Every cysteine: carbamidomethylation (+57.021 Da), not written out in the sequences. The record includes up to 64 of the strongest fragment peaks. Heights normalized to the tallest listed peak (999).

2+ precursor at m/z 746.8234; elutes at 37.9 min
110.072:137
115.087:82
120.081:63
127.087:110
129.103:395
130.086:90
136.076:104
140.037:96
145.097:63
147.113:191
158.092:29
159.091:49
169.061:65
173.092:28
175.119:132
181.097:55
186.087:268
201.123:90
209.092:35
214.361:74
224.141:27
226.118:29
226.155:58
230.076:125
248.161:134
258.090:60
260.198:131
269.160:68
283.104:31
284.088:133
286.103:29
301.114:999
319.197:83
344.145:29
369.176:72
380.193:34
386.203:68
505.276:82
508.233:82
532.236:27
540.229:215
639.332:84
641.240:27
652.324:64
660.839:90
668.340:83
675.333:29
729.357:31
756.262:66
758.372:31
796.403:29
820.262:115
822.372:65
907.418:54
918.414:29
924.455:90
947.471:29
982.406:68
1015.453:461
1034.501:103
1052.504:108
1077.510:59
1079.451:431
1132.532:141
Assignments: 147.113 = y1 +K, 260.198 = y2 +L, 675.333 = y6, 822.372 = y7 +M[+15.9949], 982.406 = y8 +C, 1079.451 = y9 +P, 540.229 = y9++, 186.087 = b2 +AN, 301.114 = b3 +D, 129.103 = y1-H2O, 130.086 = y1-NH3, 758.372 = y7-CH4SO, 1015.453 = y9-CH4SO, 508.233 = y9-CH4SO++, 169.061 = b2-NH3, 283.104 = b3-H2O, 284.088 = b3-NH3, 158.092 = a2, 344.145 = internal DDL
Proposed peptide: ANDLPCM[+15.9949]NADDLK
Conf.: 99%
Formula: C59H97N17O24S2
Error: -0.8 ppm
Share of listed intensity explained: 54%
Bond coverage: 8 of 12
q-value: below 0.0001
From protein: Ribosomal protein (DPMN_054621, A0A9D4CQ79)
Protein positions: 74-86

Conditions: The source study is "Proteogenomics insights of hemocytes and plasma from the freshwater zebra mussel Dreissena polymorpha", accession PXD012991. The sample derives from Dreissena polymorpha. Protease used: trypsin. Source instrument: Q Exactive.